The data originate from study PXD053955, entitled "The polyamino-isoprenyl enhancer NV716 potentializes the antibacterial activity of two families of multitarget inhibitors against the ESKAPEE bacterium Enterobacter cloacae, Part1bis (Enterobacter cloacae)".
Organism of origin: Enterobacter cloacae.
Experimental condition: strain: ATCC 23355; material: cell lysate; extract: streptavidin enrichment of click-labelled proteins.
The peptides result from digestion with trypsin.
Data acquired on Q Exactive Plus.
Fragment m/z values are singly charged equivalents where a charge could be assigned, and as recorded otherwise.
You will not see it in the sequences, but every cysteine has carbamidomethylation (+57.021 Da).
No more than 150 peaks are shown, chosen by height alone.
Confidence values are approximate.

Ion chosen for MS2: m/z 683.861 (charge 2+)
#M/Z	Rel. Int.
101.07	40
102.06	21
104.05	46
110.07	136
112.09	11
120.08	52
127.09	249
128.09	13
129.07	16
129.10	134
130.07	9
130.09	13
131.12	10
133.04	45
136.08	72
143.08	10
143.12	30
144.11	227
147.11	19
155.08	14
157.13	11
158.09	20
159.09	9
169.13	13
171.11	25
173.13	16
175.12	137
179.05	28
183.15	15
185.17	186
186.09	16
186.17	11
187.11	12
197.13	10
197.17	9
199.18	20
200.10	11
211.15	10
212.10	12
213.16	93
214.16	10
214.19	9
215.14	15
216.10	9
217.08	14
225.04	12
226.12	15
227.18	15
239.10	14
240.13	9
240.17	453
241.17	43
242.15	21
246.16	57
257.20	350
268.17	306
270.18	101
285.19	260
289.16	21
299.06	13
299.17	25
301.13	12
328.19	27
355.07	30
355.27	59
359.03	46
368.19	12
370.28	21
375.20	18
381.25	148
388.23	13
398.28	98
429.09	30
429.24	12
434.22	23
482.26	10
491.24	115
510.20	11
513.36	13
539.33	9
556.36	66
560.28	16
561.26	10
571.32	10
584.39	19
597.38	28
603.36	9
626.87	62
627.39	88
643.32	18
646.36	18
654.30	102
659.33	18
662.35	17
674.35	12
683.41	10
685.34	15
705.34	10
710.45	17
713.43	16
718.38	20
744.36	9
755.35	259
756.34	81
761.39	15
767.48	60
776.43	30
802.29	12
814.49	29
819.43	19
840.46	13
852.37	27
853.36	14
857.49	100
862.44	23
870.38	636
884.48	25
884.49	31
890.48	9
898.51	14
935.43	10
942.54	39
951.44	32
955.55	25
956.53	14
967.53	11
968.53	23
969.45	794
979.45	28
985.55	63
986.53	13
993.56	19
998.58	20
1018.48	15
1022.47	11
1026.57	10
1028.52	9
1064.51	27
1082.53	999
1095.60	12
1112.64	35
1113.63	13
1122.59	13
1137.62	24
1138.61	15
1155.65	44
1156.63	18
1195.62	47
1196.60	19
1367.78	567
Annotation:
y1 175.12
y2 246.16
y4 434.22
y5 491.24
y6 654.30
y7 755.35
y8 870.38
y9 969.45
y10 1082.53
y11 1195.62
b2 285.19
b3 398.28
y1-NH3 158.09
y8-H2O 852.37
y8-NH3 853.36
y9-H2O 951.44
b2-NH3 268.17
b3-NH3 381.25
a1 144.11
a2 257.20
a3 370.28
int. IV-CO 185.17
int. II-CO 199.18
int. IV 213.16
int. DT 217.08
int. II 227.18
int. IVD 328.19
int. IVDT 429.24
imm(M) 104.05
imm(R-NH3) 112.09
imm(Y) 136.08
int. IV-CO M+1 186.17
int. IV M+1 214.16
Rank 1: K(+43.01)IIVDTYGGMAR
Probability: 90%
Elemental formula: C59H99N17O18S
Monoisotopic mass: 1365.7075 Da
Intensity explained: 56%
Bonds covered: 10 of 11
Taxon: Enterobacter cloacae
Observed mass: 1365.707 Da